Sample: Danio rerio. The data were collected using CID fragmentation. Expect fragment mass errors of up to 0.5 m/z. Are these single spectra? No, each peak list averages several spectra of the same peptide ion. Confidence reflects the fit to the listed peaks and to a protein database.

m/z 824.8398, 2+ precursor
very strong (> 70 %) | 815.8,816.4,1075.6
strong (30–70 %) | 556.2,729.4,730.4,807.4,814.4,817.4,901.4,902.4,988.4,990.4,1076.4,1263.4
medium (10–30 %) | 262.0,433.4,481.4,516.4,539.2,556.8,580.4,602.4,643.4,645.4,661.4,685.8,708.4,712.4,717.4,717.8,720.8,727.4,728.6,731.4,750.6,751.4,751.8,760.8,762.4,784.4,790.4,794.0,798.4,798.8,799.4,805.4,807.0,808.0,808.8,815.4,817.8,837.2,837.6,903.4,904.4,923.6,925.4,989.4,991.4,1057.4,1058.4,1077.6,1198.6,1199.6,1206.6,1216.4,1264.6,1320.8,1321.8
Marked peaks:
mz,ion
262.0,y2 +SR
433.4,y5 +GGG
580.4,y6 +M[+15.9949]
727.4,y7 +M[+15.9949]
814.4,y8 +S
901.4,y9 +S
988.4,y10 +S
1075.6,y11 +S
1206.6,y12 +M
1263.4,y13 +G
1320.8,y14 +G
717.4,y15^2 +L
661.4,b8
1216.4,b13
556.2,b7-H2O
643.4,b8-H2O
1198.6,b13-H2O
815.8,precursor-H2O^2
728.6,y7+i
815.4,y8+i
902.4,y9+i
989.4,y10+i
1076.4,y11+i
1264.6,y13+i
Possible sequences: {"GASLGGMSSSSM[+15.9949]M[+15.9949]GGGSR": 0.99}
Modified residues: oxidation on M12 and oxidation on M13; Calculated monoisotopic mass: 1647.6651 Da; Matched intensity: 44%